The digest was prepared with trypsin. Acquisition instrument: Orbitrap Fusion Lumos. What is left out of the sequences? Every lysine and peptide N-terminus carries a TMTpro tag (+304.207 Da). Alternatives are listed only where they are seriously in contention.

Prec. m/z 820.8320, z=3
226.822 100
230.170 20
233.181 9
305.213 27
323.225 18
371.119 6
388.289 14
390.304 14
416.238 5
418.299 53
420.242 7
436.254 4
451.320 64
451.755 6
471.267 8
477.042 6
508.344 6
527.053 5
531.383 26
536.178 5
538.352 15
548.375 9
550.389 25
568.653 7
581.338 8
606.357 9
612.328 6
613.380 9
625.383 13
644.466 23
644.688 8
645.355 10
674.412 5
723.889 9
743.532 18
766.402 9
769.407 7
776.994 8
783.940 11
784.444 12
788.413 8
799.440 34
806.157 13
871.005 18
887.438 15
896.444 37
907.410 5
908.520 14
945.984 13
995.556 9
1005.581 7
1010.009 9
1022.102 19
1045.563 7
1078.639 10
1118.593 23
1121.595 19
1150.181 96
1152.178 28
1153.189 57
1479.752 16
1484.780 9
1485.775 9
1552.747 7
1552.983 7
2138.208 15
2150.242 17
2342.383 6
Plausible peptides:
1) LLLVTPRPGTISPWSSK | 0.99
Bond coverage: 9 of 16 | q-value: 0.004
Assignments: 305.213 is intact tag, 390.304 is a1, 418.299 is b1, 451.320 is y1, 531.383 is b2, 538.352 is y2, 625.383 is y3, 644.466 is b3, 743.532 is b4, 776.994 is b12++, 908.520 is y5, 995.556 is y6, 1005.581 is b16++, 1022.102 is y16++, 1552.983 is b12